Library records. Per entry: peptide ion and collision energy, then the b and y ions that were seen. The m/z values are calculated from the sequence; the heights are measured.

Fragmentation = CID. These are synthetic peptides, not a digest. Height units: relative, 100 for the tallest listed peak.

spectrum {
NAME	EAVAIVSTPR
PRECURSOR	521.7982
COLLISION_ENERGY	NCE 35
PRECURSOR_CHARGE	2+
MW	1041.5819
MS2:
{175.119, 0.9} [y1]
{201.087, 5.0} [b2]
{272.172, 20.2} [y2]
{300.155, 7.8} [b3]
{336.706, 0.4} [y6++]
{371.193, 8.6} [b4]
{372.224, 2.4} [y7++]
{373.219, 30.5} [y3]
{421.758, 5.7} [y8++]
{457.277, 1.2} [y9++]
{460.251, 53.5} [y4]
{484.277, 30.1} [b5]
{559.320, 100.0} [y5]
{583.345, 20.8} [b6]
{670.377, 18.1} [b7]
{672.404, 25.2} [y6]
{743.441, 26.5} [y7]
{771.425, 8.5} [b8]
{842.509, 5.9} [y8]
{868.477, 0.2} [b9]
{913.547, 0.2} [y9]
}

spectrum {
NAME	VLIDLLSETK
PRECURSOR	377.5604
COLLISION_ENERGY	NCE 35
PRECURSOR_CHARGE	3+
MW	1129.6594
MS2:
{147.113, 5.9} [y1]
{189.105, 4.9} [y3++]
{213.160, 90.7} [b2]
{232.621, 9.5} [y4++]
{248.160, 9.0} [y2]
{289.163, 8.7} [y5++]
{326.244, 6.4} [b3]
{345.705, 25.5} [y6++]
{377.203, 8.9} [y3]
{441.271, 32.0} [b4]
{459.761, 100.0} [y8++]
{464.235, 35.5} [y4]
{516.303, 9.4} [y9++]
{554.355, 28.1} [b5]
{577.319, 7.7} [y5]
{667.439, 1.8} [b6]
{690.403, 6.2} [y6]
{805.430, 2.0} [y7]
}

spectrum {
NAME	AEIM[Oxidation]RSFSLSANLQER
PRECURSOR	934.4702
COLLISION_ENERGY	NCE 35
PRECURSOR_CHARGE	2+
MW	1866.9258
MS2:
{304.162, 0.8} [y2]
{314.171, 0.6} [b3]
{432.220, 7.6} [y3]
{461.206, 2.5} [b4]
{526.266, 2.1} [b9++]
{545.304, 10.3} [y4]
{605.300, 5.8} [b11++]
{617.308, 9.2} [b5]
{626.320, 4.2} [y11++]
{659.347, 16.3} [y5]
{662.322, 4.7} [b12++]
{704.340, 28.0} [b6]
{704.371, 28.0} [y12++]
{718.864, 4.8} [b13++]
{730.384, 14.4} [y6]
{777.888, 5.7} [y13++]
{817.416, 34.2} [y7]
{834.430, 100.0} [y14++]
{847.414, 6.6} [b15++]
{851.408, 13.1} [b7]
{898.952, 25.8} [y15++]
{930.500, 2.0} [y8]
{1017.532, 21.3} [y9]
{1051.524, 18.1} [b9]
{1138.556, 9.9} [b10]
{1164.601, 15.6} [y10]
{1209.593, 9.0} [b11]
{1251.633, 41.5} [y11]
{1323.636, 8.5} [b12]
{1407.734, 1.0} [y12]
{1436.720, 6.0} [b13]
{1564.779, 3.0} [b14]
{1693.821, 35.7} [b15]
}

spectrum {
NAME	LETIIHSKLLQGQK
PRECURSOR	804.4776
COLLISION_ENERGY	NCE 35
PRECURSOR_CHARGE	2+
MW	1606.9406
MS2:
{243.134, 5.0} [b2]
{275.171, 2.8} [y2]
{332.193, 9.7} [y3]
{344.182, 12.3} [b3]
{451.277, 0.8} [y8++]
{457.266, 11.6} [b4]
{460.251, 10.0} [y4]
{518.313, 0.4} [b9++]
{519.806, 9.3} [y9++]
{570.350, 5.0} [b5]
{573.336, 17.8} [y5]
{574.856, 0.3} [b10++]
{576.348, 13.0} [y10++]
{632.890, 7.4} [y11++]
{638.885, 4.1} [b11++]
{667.396, 5.7} [b12++]
{683.414, 57.9} [y12++]
{686.420, 19.3} [y6]
{707.409, 29.1} [b6]
{731.425, 21.4} [b13++]
{747.936, 9.8} [y13++]
{794.441, 25.4} [b7]
{814.515, 14.7} [y7]
{901.547, 61.6} [y8]
{922.536, 9.5} [b8]
{1035.620, 13.8} [b9]
{1038.605, 100.0} [y9]
{1148.704, 23.0} [b10]
{1151.690, 35.5} [y10]
{1264.774, 4.5} [y11]
{1276.762, 21.0} [b11]
{1333.784, 4.7} [b12]
{1365.821, 3.5} [y12]
{1461.842, 3.0} [b13]
}

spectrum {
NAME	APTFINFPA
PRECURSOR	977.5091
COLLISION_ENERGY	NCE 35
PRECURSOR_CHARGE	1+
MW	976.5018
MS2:
{334.176, 0.3} [y3]
{417.213, 1.9} [b4]
{448.219, 1.1} [y4]
{530.297, 9.7} [b5]
{561.303, 0.6} [y5]
{644.340, 11.9} [b6]
{708.372, 1.0} [y6]
{791.409, 100.0} [b7]
{809.419, 1.1} [y7]
{888.461, 6.8} [b8]
{906.472, 1.2} [y8]
}

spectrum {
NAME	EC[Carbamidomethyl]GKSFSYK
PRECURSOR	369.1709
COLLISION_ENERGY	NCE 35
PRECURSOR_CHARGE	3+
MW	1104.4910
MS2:
{147.113, 1.6} [y1]
{155.592, 0.1} [y2++]
{199.108, 5.3} [y3++]
{238.102, 1.5} [b4++]
{281.618, 0.3} [b5++]
{290.081, 1.2} [b2]
{310.176, 5.8} [y2]
{316.158, 15.8} [y5++]
{347.102, 5.5} [b3]
{355.152, 0.8} [b6++]
{380.205, 13.3} [y6++]
{397.208, 63.4} [y3]
{408.716, 100.0} [y7++]
{475.197, 1.1} [b4]
{480.200, 1.1} [b8++]
{488.731, 1.7} [y8++]
{544.277, 18.7} [y4]
{562.229, 0.1} [b5]
{631.309, 4.6} [y5]
{709.297, 0.1} [b6]
{759.404, 0.1} [y6]
{796.329, 0.1} [b7]
}

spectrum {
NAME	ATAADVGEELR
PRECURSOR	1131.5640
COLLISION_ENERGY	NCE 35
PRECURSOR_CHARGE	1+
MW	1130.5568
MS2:
{417.246, 4.6} [y3]
{430.193, 0.5} [b5]
{529.262, 0.9} [b6]
{546.288, 0.8} [y4]
{586.283, 1.9} [b7]
{603.310, 2.9} [y5]
{702.378, 100.0} [y6]
{715.326, 0.8} [b8]
{817.405, 3.9} [y7]
{844.368, 1.3} [b9]
{888.442, 1.6} [y8]
{957.452, 0.5} [b10]
{959.479, 3.0} [y9]
{1060.527, 0.8} [y10]
}

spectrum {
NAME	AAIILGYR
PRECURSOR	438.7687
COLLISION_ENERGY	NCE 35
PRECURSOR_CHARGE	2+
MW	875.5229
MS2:
{143.081, 3.0} [b2]
{175.119, 1.7} [y1]
{254.648, 0.2} [y4++]
{256.166, 21.4} [b3]
{311.190, 0.5} [y5++]
{338.182, 9.2} [y2]
{367.732, 40.2} [y6++]
{369.250, 38.5} [b4]
{395.204, 100.0} [y3]
{403.250, 0.8} [y7++]
{482.334, 78.4} [b5]
{508.288, 56.1} [y4]
{539.355, 8.3} [b6]
{621.372, 45.8} [y5]
{702.419, 2.4} [b7]
{734.456, 17.5} [y6]
{805.493, 0.5} [y7]
}

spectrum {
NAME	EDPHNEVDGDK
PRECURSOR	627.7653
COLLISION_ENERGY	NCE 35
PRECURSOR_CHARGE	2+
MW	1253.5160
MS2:
{245.077, 0.6} [b2]
{262.140, 0.4} [y2]
{267.132, 0.4} [y5++]
{297.119, 0.5} [b5++]
{319.161, 5.5} [y3]
{342.130, 0.9} [b3]
{411.175, 1.4} [b7++]
{434.188, 1.5} [y4]
{457.204, 4.5} [y8++]
{468.688, 0.4} [b8++]
{479.188, 1.2} [b4]
{497.199, 10.1} [b9++]
{505.731, 100.0} [y9++]
{533.257, 1.9} [y5]
{563.244, 3.6} [y10++]
{593.231, 1.8} [b5]
{662.299, 1.6} [y6]
{722.274, 0.7} [b6]
{776.342, 5.4} [y7]
{821.342, 0.5} [b7]
{913.401, 2.0} [y8]
{936.369, 2.2} [b8]
{993.391, 0.7} [b9]
{1010.454, 3.0} [y9]
{1108.418, 3.4} [b10]
{1125.481, 0.6} [y10]
}

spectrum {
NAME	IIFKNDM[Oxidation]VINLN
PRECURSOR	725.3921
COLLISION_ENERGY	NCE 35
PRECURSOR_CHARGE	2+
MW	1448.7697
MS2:
{227.175, 2.3} [b2]
{246.145, 2.1} [y2]
{360.188, 9.4} [y3]
{366.208, 0.1} [b6++]
{374.244, 2.5} [b3]
{473.272, 4.5} [y4]
{502.339, 1.3} [b4]
{545.802, 7.0} [b9++]
{572.340, 2.3} [y5]
{602.823, 43.9} [b10++]
{612.308, 7.3} [y10++]
{616.382, 1.3} [b5]
{659.365, 100.0} [b11++]
{668.850, 1.0} [y11++]
{719.376, 0.1} [y6]
{731.409, 1.4} [b6]
{834.403, 0.4} [y7]
{878.444, 6.4} [b7]
{948.445, 1.3} [y8]
{977.512, 18.1} [b8]
{1076.541, 2.0} [y9]
{1090.597, 47.3} [b9]
{1204.639, 8.1} [b10]
{1223.609, 4.5} [y10]
{1317.724, 0.2} [b11]
{1336.693, 0.1} [y11]
}